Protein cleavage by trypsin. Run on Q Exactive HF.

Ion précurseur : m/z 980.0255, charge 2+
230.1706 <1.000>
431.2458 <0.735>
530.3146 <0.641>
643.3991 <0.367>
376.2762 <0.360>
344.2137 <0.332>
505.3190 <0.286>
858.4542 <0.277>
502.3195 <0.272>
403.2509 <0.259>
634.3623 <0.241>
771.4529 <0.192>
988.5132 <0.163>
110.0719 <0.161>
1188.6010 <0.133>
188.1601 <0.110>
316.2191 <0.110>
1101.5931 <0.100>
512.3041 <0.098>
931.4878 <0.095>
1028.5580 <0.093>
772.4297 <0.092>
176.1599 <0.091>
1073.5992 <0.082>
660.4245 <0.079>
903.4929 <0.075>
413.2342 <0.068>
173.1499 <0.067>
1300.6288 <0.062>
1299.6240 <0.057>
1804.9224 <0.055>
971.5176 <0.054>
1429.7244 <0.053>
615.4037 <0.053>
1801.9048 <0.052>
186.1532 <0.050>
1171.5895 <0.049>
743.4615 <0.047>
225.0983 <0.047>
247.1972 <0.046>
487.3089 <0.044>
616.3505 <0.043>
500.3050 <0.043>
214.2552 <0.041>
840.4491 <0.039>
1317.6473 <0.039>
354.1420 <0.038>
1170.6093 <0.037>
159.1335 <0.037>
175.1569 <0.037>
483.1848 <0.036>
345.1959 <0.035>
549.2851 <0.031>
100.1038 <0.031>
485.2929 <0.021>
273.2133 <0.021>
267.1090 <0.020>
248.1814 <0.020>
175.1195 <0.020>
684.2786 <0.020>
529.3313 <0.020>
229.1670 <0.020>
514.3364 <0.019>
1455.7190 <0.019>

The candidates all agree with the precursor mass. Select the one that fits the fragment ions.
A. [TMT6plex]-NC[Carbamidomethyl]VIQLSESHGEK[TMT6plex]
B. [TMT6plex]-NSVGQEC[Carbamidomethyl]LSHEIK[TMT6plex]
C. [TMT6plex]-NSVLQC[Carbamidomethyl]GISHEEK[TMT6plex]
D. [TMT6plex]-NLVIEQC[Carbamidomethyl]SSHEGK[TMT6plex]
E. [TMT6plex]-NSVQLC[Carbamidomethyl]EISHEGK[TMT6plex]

Option C: [TMT6plex]-NSVLQC[Carbamidomethyl]GISHEEK[TMT6plex]. Number of matched b and y ions: 3 for A, 5 for B, 14 for C, 2 for D and 9 for E.

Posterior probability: 99%
Labelled peaks: 376.2762 y_1; 505.3190 y_2; 634.3623 y_3; 858.4542 y_5; 1028.5580 y_7; 1429.7244 y_10; 344.2137 b_1; 431.2458 b_2; 530.3146 b_3; 643.3991 b_4; 771.4529 b_5; 931.4878 b_6; 988.5132 b_7; 1101.5931 b_8; 487.3089 y_2-H2O; 616.3505 y_3-H2O; 840.4491 y_5-H2O; 1299.6240 y_9-NH3; 413.2342 b_2-H2O; 512.3041 b_3-H2O; 1170.6093 b_9-H2O; 1171.5895 b_9-NH3; 316.2191 a_1; 403.2509 a_2; 502.3195 a_3; 615.4037 a_4; 743.4615 a_5; 903.4929 a_6; 1073.5992 a_8; 225.0983 int SH; 267.1090 int HE; 354.1420 int SHE; 483.1848 int SHEE; 110.0719 Imm-H; 230.1706 cleaved tag; 1300.6288 y_9-NH3 iso1